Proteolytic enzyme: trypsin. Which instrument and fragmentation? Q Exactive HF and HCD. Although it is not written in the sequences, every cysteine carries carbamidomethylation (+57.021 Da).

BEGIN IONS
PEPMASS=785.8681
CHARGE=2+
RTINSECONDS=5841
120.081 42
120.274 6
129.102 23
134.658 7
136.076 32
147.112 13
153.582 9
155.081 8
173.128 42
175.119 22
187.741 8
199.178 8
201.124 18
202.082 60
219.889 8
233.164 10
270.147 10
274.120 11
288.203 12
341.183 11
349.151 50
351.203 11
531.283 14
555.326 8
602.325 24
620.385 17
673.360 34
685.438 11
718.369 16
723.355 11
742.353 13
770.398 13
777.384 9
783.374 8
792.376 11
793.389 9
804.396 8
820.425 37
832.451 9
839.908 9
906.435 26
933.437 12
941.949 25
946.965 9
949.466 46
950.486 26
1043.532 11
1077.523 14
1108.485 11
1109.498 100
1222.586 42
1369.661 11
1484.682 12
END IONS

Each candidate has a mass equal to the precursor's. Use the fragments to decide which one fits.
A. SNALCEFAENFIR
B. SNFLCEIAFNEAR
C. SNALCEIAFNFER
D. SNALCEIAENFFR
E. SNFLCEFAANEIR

E, namely SNFLCEFAANEIR.

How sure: almost certain, 99%
Annotation: 175.119 y1, 288.203 y2, 531.283 y4, 602.325 y5, 673.360 y6, 820.425 y7, 949.466 y8, 1109.498 y9, 1222.586 y10, 1369.661 y11, 742.353 y12(2+), 202.082 b2, 349.151 b3, 274.120 internal LC, 120.081 immonium F